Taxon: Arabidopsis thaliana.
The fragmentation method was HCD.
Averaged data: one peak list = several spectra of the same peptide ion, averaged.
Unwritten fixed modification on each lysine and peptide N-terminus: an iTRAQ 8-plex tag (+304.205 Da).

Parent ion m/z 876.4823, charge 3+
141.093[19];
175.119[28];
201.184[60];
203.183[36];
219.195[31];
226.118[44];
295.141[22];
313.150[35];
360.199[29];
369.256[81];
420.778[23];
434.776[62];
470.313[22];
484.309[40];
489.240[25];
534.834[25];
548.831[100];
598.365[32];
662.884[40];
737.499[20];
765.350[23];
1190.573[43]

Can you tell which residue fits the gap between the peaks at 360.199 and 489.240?
A gap of 129.041 fits glutamate (E), residue mass 129.043.

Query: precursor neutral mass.
It is 2626.425 Da, since (m/z − 1.00728) × 3 gives that value.

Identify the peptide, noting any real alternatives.
KMVEVEIPQSLFEEQGR - 0.99

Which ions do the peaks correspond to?
175.119: y1, 360.199: y3, 489.240: y4, 765.350: y6, 1190.573: y10, 737.499: b1, 369.256: b1++, 434.776: b2++, 484.309: b3++, 548.831: b4++, 598.365: b5++, 662.884: b6++, 226.118: PQ internal, 295.141: PQS-H2O internal, 313.150: PQS internal

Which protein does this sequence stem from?
Trigger factor-like protein TIG, Chloroplastic (TIG, Q8S9L5), residues 413 to 429.